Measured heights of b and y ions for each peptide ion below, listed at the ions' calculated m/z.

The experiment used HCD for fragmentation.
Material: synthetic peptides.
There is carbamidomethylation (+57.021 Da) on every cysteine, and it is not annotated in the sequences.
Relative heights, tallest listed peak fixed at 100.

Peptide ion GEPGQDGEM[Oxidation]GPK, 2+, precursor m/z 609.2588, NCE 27
187.0713	2	b2
516.2267	100	y10²⁺
634.2865	2	y6
749.3134	3	y7
877.3720	1	y8
934.3935	3	y9
1031.4463	5	y10

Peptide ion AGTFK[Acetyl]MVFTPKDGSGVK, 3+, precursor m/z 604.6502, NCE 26
129.0659	4	b2
147.1128	14	y1
230.1135	12	b3
394.2191	19	y8²⁺
444.7429	17	y9²⁺
447.2562	4	y5
518.2771	9	y10²⁺
547.2875	7	b5
567.8113	18	y11²⁺
633.3315	81	y12²⁺
718.3843	100	y13²⁺
787.4308	34	y8
791.9185	72	y14²⁺
842.4424	17	y15²⁺
870.9531	14	y16²⁺
888.4785	8	y9
1035.5470	14	y10
1134.6154	8	y11
1265.6559	8	y12

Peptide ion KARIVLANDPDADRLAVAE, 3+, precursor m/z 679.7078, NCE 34
148.0604	100	y1
200.1394	1	b2
219.0975	87	y2
284.7001	5	b5²⁺
318.1660	4	y3
341.2421	12	b6²⁺
356.2405	8	b3
376.7607	16	b7²⁺
433.7822	12	b8²⁺
469.3245	3	b4
491.2956	49	b9²⁺
528.7697	14	y10²⁺
568.3929	17	b5
597.3355	3	b11²⁺
643.3046	1	y12²⁺
658.3882	11	y6
681.4770	18	b6
752.5141	21	b7
768.4181	12	b14²⁺
773.4152	10	y7
824.9601	8	b15²⁺
844.4523	30	y8
860.4786	55	b16²⁺
866.5571	16	b8
910.0129	35	b17²⁺
945.5314	13	b18²⁺
959.4792	24	y9
981.5840	74	b9
1056.5320	58	y10
1171.5590	3	y11
1193.6637	4	b11
1285.6019	2	y12

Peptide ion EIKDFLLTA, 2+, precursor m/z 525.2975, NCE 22
191.1026	100	y2
243.1339	4	b2
304.1867	10	y3
373.7078	2	b6²⁺
417.2708	1	y4
430.2498	8	b7²⁺
480.7737	25	b8²⁺
486.2558	1	b4
633.3243	2	b5
746.4083	20	b6
807.4611	12	y7
859.4924	57	b7
960.5400	1	b8

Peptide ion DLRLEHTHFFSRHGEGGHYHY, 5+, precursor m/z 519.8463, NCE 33
182.0812	100	y1
193.1133	5	b3²⁺
229.1183	6	b2
310.1348	36	y4²⁺
314.1767	1	b5²⁺
319.1401	66	y2
338.6455	7	y5²⁺
352.8143	5	y9³⁺
367.1562	24	y6²⁺
382.7061	41	b6²⁺
385.2194	14	b3
433.2299	19	b7²⁺
460.1883	6	y8²⁺
482.2034	34	y3
482.8814	10	y12³⁺
498.3035	7	b4
501.7594	21	b8²⁺
513.9320	7	b12³⁺
528.7178	8	y9²⁺
531.9042	30	y13³⁺
559.6183	2	b13³⁺
575.2936	8	b9²⁺
577.5906	27	y14³⁺
578.6255	6	b14³⁺
611.2731	17	y15³⁺
621.6397	12	b15³⁺
627.3461	42	b5
640.6469	7	b16³⁺
648.8278	2	b10²⁺
650.2843	12	y11²⁺
656.9594	2	y16³⁺
659.6540	27	b17³⁺
705.3403	26	b18³⁺
723.8185	12	y12²⁺
733.3052	4	y6
759.6948	4	b19³⁺
764.4050	17	b6
797.3527	12	y13²⁺
865.4526	8	b7
867.4346	3	b14²⁺
931.9559	3	b15²⁺
988.9774	11	b17²⁺
1057.5068	5	b18²⁺